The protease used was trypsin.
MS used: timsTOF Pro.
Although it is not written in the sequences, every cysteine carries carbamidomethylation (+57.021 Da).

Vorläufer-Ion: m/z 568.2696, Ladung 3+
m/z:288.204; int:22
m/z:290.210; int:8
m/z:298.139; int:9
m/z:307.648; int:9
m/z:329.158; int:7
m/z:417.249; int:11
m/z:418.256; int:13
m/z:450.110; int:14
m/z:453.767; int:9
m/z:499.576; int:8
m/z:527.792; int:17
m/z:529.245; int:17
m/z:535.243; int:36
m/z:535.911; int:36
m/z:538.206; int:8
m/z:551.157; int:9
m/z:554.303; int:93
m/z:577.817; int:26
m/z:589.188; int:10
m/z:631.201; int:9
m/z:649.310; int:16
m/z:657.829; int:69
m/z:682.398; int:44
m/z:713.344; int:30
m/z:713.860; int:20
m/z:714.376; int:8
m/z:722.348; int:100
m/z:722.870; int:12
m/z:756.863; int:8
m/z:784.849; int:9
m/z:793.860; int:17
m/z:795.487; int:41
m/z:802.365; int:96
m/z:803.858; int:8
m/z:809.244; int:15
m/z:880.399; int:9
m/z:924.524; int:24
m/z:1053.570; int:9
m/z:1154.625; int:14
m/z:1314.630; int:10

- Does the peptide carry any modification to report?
  The answer is no.

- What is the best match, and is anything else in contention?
  VCECTEELKHELR 0.99

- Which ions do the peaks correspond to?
  y(2) 288.20
y(3) 417.25
y(4) 554.30
y(5) 682.40
y(6) 795.49
y(7) 924.52
y(8) 1053.57
y(9) 1154.63
y(9)++ 577.82
y(10) 1314.63
y(10)++ 657.83
y(11)++ 722.35
y(12)++ 802.37
y(12)+++ 535.24
y(7)-H2O++ 453.77
y(10)-NH3++ 649.31
y(11)-H2O++ 713.34
y(12)-NH3++ 793.86
int(CEC) 450.11
int(CECT) 551.16